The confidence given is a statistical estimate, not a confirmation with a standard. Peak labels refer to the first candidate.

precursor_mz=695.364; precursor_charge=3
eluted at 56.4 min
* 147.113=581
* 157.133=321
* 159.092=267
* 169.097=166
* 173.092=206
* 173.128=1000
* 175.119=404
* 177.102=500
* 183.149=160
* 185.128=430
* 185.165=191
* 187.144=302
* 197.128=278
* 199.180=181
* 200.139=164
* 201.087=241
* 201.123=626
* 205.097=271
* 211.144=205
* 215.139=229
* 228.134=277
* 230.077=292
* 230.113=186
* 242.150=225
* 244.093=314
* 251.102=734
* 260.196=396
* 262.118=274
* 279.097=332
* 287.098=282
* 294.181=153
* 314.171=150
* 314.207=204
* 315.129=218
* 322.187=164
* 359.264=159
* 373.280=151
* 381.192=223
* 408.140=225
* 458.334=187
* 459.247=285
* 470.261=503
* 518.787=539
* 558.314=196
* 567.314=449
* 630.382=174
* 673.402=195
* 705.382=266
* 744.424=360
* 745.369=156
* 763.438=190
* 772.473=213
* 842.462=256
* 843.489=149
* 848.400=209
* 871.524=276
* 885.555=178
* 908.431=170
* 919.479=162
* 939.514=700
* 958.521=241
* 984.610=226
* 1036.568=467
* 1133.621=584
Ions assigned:
147.113	y1
842.462	y7
939.514	y8
470.261	y8 2+
1036.568	y9
518.787	y9 2+
1133.621	y10
567.314	y10 2+
744.424	y13 2+
230.077	b2
287.098	b3
558.314	y10-H2O 2+
Sequences that fit:
1. NDGYFLQLPPPPENLLEK [good]
Molecular formula: C97H146N22O29
Theoretical neutral mass: 2083.0626 Da
Share of listed intensity explained: 27%
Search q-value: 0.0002
Organism: Aliivibrio salmonicida

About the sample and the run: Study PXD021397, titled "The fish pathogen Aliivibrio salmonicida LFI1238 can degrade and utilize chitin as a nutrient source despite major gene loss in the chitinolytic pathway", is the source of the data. Sample origin: Aliivibrio salmonicida LFI1238. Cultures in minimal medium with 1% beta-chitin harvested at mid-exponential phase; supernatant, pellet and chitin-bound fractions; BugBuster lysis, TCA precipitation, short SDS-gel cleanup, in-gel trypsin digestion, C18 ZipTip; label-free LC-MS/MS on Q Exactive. The sample: strain: LFI1238; medium: minimal medium with 1% beta-chitin as sole carbon source; time: mid-exponential phase. Protease: trypsin. The fragmentation method was HCD, and the measurements were made on Q Exactive.